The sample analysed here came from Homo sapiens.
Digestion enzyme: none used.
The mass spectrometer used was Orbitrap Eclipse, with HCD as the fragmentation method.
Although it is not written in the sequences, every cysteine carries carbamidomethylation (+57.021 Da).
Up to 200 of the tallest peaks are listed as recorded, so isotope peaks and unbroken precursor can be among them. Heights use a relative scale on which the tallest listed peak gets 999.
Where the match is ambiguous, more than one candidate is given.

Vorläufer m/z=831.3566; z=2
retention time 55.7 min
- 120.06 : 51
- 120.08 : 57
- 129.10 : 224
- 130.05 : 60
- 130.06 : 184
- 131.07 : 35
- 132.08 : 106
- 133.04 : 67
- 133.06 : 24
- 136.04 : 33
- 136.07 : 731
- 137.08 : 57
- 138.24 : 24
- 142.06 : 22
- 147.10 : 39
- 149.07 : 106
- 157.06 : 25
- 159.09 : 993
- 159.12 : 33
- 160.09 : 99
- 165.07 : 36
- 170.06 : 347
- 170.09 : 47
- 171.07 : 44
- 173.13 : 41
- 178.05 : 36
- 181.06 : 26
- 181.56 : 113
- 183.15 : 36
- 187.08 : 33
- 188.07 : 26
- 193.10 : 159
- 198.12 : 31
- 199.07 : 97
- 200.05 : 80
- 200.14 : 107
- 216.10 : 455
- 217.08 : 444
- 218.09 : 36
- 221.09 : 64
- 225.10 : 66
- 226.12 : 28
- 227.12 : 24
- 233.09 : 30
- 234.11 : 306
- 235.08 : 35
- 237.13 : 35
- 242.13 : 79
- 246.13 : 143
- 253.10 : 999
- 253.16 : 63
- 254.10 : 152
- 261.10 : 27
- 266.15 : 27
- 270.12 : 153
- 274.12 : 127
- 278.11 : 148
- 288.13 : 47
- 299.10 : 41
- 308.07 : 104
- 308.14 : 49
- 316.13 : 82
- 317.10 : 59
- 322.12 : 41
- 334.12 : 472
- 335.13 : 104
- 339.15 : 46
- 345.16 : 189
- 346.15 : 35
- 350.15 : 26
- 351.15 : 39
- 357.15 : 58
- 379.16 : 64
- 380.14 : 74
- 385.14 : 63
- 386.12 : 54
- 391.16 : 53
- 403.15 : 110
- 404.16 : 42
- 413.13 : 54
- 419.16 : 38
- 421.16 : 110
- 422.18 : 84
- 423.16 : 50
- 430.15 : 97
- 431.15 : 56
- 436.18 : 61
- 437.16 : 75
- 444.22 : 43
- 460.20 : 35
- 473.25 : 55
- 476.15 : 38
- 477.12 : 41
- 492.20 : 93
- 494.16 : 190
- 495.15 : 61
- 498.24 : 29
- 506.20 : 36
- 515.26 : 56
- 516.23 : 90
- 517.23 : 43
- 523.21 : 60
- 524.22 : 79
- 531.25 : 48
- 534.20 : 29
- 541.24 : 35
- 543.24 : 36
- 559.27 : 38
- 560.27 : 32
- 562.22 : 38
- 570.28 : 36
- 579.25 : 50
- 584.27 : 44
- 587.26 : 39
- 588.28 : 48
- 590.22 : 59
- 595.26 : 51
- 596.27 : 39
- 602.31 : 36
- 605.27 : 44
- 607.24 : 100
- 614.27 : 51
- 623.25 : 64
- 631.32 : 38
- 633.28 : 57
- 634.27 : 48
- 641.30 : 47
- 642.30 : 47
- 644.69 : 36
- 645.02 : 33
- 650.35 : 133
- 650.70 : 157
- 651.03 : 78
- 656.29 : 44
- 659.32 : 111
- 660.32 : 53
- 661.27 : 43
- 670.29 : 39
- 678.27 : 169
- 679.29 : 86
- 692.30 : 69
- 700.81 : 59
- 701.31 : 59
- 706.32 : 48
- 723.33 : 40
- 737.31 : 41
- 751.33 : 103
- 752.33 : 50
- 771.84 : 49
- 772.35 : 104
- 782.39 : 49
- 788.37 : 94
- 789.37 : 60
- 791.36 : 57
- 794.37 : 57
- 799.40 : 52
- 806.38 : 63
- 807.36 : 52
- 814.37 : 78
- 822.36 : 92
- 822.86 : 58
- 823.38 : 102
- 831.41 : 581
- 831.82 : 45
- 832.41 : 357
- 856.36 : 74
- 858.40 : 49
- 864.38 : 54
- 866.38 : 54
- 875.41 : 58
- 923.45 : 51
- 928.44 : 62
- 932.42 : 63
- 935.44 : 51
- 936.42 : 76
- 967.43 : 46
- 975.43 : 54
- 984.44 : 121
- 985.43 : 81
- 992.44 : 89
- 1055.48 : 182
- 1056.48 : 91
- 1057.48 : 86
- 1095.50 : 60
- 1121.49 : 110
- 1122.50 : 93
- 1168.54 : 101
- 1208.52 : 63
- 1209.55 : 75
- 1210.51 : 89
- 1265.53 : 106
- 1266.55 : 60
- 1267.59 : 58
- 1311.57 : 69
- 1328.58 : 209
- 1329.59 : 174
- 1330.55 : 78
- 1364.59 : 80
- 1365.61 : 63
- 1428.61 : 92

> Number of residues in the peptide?
The peptide is 13 residues long.

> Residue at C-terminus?
Threonine, written T.

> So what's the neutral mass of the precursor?
Mass (neutral) 1660.699 Da, computed as (m/z − 1.00728) × 2.

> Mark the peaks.
120.06 (y1), 136.07 (imm. Y), 137.08 (imm. Y M+1), 159.09 (imm. W), 160.09 (imm. W M+1), 193.10 (GY-CO internal), 200.14 (AK internal), 216.10 (y2-H2O), 217.08 (y2-NH3), 218.09 (y2-NH3 M+1), 221.09 (GY internal), 234.11 (y2), 270.12 (b2-CH4SO), 278.11 (YN internal), 288.13 (WE-CO internal), 308.07 (M[+15.9949]C internal), 316.13 (WE internal), 334.12 (b2), 335.13 (b2 M+1), 345.16 (CLA internal), 379.16 (y3-H2O), 380.14 (y3-NH3), 421.16 (M[+15.9949]CL internal), 430.15 (b3-CH4SO), 431.15 (b3-CH4SO M+1), 436.18 (y4-H2O), 437.16 (y4-NH3), 444.22 (KWE internal), 473.25 (CLAK internal), 492.20 (M[+15.9949]CLA internal), 494.16 (b3), 515.26 (AKWE internal), 523.21 (y5-H2O), 543.24 (b4-CH4SO), 579.25 (a4), 607.24 (b4), 633.28 (b10++), 656.29 (y11-NH3++), 678.27 (b5), 771.84 (b12++), 788.37 (b6-H2O), 789.37 (b6-H2O M+1), 806.38 (b6), 822.36 (prec-H2O++), 822.86 (prec-H2O++ M+1), 856.36 (y7), 967.43 (y8-NH3), 975.43 (b7-NH3), 984.44 (y8), 992.44 (b7), 1055.48 (y9), 1056.48 (y9 M+1), 1057.48 (y9 M+2), 1121.49 (b8), 1122.50 (b8 M+1), 1168.54 (y10), 1208.52 (b9), 1265.53 (b10), 1311.57 (y11-NH3), 1328.58 (y11), 1329.59 (y11 M+1), 1428.61 (b11)

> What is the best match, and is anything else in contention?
{"WM[+15.9949]CLAKWESGYNT": "99%"}

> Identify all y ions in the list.
y1, y2, y7, y8, y9, y10 and y11.

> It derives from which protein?
Lysozyme C (LYZ, P61626), residues 46 to 58.

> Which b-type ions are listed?
b2, b3, b4, b5, b6, b7, b8, b9, b10, b11 and b12.